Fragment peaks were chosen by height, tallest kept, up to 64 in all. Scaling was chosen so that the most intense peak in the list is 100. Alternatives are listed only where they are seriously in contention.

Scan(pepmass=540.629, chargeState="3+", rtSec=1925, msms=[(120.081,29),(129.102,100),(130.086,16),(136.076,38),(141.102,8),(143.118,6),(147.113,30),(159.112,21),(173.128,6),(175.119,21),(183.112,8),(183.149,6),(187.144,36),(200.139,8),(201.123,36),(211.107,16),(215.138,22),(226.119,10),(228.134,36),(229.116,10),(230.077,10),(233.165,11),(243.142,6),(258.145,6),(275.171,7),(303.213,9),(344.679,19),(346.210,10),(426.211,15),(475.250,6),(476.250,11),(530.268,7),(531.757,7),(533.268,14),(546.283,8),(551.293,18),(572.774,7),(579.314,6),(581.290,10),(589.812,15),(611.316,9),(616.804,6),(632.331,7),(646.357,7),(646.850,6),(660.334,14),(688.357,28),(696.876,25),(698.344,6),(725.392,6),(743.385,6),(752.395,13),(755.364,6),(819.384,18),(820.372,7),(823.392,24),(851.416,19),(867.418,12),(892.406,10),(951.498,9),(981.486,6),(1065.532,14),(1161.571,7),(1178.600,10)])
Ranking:
* VQTLLNKYNAEAQK (secure, 99%)
PTMs: none
Calculated monoisotopic mass: 1618.8679 Da
Matched intensity: 57%
Backbone bonds with an ion: 12 of 13
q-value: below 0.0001
Observed mass: 1618.865 Da
Residues whose order the peaks leave open: V1-Q2
Peak assignments: {"129.102": "y1-H2O", "136.076": "imm(Y)", "187.144": "internal-TL-CO", "228.134": "b2", "147.113": "y1", "688.357": "y12-NH3^2+", "696.876": "y12^2+", "823.392": "y7", "215.138": "internal-TL", "130.086": "y1-NH3", "211.107": "b2-NH3", "589.812": "y10^2+", "1065.532": "y9", "660.334": "y6", "533.268": "y9^2+", "752.395": "y13-NH3^2+", "476.250": "y8^2+", "581.290": "y10-NH3^2+", "1178.600": "y10", "346.210": "y3", "951.498": "y8", "200.139": "a2", "546.283": "y5", "275.171": "y2", "646.357": "y11^2+", "258.145": "y2-NH3", "475.250": "y4"}

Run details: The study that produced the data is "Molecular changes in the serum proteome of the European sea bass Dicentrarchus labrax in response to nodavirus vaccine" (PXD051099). Biological source: Dicentrarchus labrax. The sample: material: blood serum. Digestion: trypsin. Mass spectrometer used: Orbitrap Exploris 480.